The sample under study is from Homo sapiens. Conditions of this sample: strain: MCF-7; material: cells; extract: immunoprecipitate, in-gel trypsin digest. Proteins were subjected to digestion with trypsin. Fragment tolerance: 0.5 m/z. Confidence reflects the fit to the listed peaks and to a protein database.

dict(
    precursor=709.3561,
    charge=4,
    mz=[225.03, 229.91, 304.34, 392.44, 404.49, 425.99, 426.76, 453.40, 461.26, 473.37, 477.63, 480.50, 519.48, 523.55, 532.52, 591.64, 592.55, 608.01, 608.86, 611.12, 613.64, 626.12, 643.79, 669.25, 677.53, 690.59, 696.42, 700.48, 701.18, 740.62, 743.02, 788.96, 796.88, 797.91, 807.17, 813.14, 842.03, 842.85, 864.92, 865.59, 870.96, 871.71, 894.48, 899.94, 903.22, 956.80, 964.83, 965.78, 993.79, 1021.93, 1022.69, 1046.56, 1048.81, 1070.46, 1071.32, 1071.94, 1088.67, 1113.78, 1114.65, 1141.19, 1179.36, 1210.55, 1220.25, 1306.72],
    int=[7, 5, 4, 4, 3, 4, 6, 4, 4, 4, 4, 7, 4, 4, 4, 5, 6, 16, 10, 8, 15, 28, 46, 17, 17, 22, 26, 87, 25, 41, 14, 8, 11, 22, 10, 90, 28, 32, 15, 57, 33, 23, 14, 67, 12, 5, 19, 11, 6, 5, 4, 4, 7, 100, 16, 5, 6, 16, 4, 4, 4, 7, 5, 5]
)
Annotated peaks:
b2 225.03
y2 304.34
y16^3 611.12
y11^2 626.12
y17^3 643.79
b14-H2O^2 669.25
b7 696.42
y13^2 740.62
y21^3 743.02
y14^2 796.88
y23^3 813.14
y15^2 865.59
y25^3 870.96
y26^3 899.94
y17^2 964.83
y20^2 1070.46
y21^2 1113.78
Top hit: HSSSPLSPGGPTHLTKPTTTSSSERER
Match confidence: 0.99
Next best: none found
Modified residues: none | Monoisotopic mass: 2833.3955 Da | Mass error: -0.1 ppm | Share of listed intensity explained: 53% | Bonds covered: 12 of 26 | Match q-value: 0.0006 | Protein match: Nuclear receptor corepressor 2 (NCOR2, Q9Y618) | Protein positions: 1772-1798 | Protein's organism: Homo sapiens | Measured neutral mass: 2833.395 Da | Residues the ladder does not order: P5-L6, P8-G10, T15-K16, P17-R25, E26-R27